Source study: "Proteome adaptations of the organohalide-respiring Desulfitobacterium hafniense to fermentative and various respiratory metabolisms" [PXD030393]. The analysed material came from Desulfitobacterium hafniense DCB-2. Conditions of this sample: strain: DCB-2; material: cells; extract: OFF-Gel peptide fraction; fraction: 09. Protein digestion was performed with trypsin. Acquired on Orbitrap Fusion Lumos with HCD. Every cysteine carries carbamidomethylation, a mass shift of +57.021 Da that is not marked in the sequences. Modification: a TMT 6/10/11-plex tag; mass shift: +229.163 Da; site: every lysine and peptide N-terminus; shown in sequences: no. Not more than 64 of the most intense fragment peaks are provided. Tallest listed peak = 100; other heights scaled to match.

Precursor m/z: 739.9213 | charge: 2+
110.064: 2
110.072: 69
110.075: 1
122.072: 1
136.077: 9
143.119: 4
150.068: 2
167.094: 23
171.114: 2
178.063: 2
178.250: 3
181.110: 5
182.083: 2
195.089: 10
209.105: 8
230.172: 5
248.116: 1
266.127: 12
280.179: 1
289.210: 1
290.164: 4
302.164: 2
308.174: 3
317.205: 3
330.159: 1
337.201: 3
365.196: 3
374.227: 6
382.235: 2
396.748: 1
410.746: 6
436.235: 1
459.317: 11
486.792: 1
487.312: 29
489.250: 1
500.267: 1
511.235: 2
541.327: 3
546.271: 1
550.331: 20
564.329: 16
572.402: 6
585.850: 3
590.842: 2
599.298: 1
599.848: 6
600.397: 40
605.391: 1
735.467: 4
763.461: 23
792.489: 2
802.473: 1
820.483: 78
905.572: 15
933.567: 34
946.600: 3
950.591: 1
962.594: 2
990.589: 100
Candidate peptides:
- SGLIYGIGHAVY: confident
Modified residues: only the fixed ones
Formula: C67[13C]4H108N15[15N]O18
Monoisotopic mass: 1477.8132 Da
Share of listed intensity explained: 89%
Cleavages seen: 11 of 11
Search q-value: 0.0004
Organism: Desulfitobacterium hafniense
Neutral mass: 1477.828 Da
Specificity: one end was not made by the enzyme
Fragment annotation:
110.064: 2 ?
110.072: 69 imm(H)
110.075: 1 ?
122.072: 1 ?
136.077: 9 imm(Y)
143.119: 4 int. GL-CO
150.068: 2 ?
167.094: 23 int. GH-CO
171.114: 2 int. GL
178.063: 2 ?
178.250: 3 ?
181.110: 5 int. HA-CO
182.083: 2 y1
195.089: 10 int. GH
209.105: 8 int. HA
230.172: 5 whole tag
248.116: 1 ?
266.127: 12 int. GHA
280.179: 1 ?
289.210: 1 a1
290.164: 4 ?
302.164: 2 ?
308.174: 3 int. IGH
317.205: 3 b1
330.159: 1 ?
337.201: 3 ?
365.196: 3 int. GIGH
374.227: 6 b2
382.235: 2 ?
396.748: 1 ?
410.746: 6 ?
436.235: 1 ?
459.317: 11 a3
486.792: 1 ?
487.312: 29 b3
489.250: 1 y4
500.267: 1 ?
511.235: 2 ?
541.327: 3 ?
546.271: 1 y5
550.331: 20 ?
564.329: 16 b9²⁺
572.402: 6 a4
585.850: 3 ?
590.842: 2 b10-H2O²⁺
599.298: 1 ?
599.848: 6 b10²⁺
600.397: 40 b4
605.391: 1 ?
735.467: 4 a5
763.461: 23 b5
792.489: 2 a6
802.473: 1 b6-H2O
820.483: 78 b6
905.572: 15 a7
933.567: 34 b7
946.600: 3 ?
950.591: 1 ?
962.594: 2 a8
990.589: 100 b8